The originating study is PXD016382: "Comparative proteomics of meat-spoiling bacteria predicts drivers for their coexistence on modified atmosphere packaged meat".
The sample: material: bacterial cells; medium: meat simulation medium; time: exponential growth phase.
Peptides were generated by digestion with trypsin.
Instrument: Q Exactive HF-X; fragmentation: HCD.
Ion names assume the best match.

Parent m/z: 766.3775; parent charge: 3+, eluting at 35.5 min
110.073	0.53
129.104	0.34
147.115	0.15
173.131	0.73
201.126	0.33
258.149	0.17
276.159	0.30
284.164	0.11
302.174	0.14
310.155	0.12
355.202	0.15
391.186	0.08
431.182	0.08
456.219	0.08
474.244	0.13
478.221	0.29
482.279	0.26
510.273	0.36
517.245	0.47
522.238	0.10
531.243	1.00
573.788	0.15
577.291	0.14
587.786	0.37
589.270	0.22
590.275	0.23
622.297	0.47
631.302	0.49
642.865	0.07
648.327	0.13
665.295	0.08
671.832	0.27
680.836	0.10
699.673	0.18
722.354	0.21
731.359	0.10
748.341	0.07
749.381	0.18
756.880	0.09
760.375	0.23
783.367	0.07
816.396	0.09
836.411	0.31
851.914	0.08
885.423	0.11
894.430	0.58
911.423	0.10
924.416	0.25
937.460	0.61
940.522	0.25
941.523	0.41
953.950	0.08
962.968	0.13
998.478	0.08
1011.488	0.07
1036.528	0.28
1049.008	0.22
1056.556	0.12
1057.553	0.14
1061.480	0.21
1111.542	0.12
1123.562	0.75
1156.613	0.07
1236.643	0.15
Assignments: 110.073: imm(H), 129.104: y1-18, 147.115: y1, 173.131: a2, 201.126: b2, 258.149: y2-18, 276.159: y2, 284.164: b3-18, 302.174: b3, 310.155: TAH internal, 355.202: b4-18, 391.186: y3, 431.182: VSDE internal, 478.221: y4, 482.279: a5, 510.273: b5, 522.238: b10-18(2+), 531.243: b10(2+), 577.291: y5, 587.786: b11(2+), 622.297: b12-18(2+), 631.302: b12(2+), 648.327: y6, 665.295: PDSDHL internal, 671.832: b13-18(2+), 680.836: b13(2+), 699.673: y20(3+), 722.354: b7, 731.359: b14(2+), 749.381: y7, 760.375: parent-18(3+), 816.396: b16-18(2+), 836.411: y8, 851.914: b17-18(2+), 885.423: y17-18(2+), 894.430: y17(2+), 924.416: b9, 937.460: y9, 953.950: y18-18(2+), 962.968: y18(2+), 998.478: y19(2+), 1011.488: b20(2+), 1036.528: y10, 1049.008: y20(2+), 1061.480: b10, 1123.562: y11, 1236.643: y12
Plausible peptides:
  SITAHPDSDHLSVTSTAVSDEK: 0.99
Mods: none
Calculated mass: 2296.0819 Da
Error: +12.5 ppm
Intensity explained: 81%
Bonds covered: 18 of 21
Order taken from the database: S1-I2, P6-D7, S8-D9